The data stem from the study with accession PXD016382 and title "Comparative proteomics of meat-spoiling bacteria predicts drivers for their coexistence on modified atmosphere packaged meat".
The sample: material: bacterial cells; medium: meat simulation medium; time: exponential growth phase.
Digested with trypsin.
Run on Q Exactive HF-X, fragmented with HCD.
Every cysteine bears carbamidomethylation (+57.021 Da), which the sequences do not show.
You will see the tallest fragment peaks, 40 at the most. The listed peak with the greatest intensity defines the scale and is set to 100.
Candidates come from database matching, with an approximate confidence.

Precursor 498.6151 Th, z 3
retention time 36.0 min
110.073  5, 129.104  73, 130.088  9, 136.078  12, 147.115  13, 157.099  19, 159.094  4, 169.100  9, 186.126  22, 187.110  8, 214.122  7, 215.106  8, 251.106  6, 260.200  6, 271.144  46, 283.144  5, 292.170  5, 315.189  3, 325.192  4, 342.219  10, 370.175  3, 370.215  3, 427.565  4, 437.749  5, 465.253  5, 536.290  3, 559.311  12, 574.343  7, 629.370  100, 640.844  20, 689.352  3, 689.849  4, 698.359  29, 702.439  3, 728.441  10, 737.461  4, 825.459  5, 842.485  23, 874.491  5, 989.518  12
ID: RLYEVTHTALYK, probability 60%
Precursor neutral mass: 1492.823 Da
Peaks accounted for:
110.073  5 (immonium H), 129.104  73 (none), 130.088  9 (y1-NH3), 136.078  12 (immonium Y), 147.115  13 (y1), 157.099  19 (none), 159.094  4 (none), 169.100  9 (none), 186.126  22 (none), 187.110  8 (none), 214.122  7 (none), 215.106  8 (none), 251.106  6 (none), 260.200  6 (none), 271.144  46 (none), 283.144  5 (none), 292.170  5 (none), 315.189  3 (none), 325.192  4 (none), 342.219  10 (none), 370.175  3 (none), 370.215  3 (none), 427.565  4 (none), 437.749  5 (none), 465.253  5 (none), 536.290  3 (b9^2), 559.311  12 (none), 574.343  7 (none), 629.370  100 (none), 640.844  20 (none), 689.352  3 (none), 689.849  4 (none), 698.359  29 (none), 702.439  3 (none), 728.441  10 (none), 737.461  4 (none), 825.459  5 (none), 842.485  23 (none), 874.491  5 (none), 989.518  12 (none)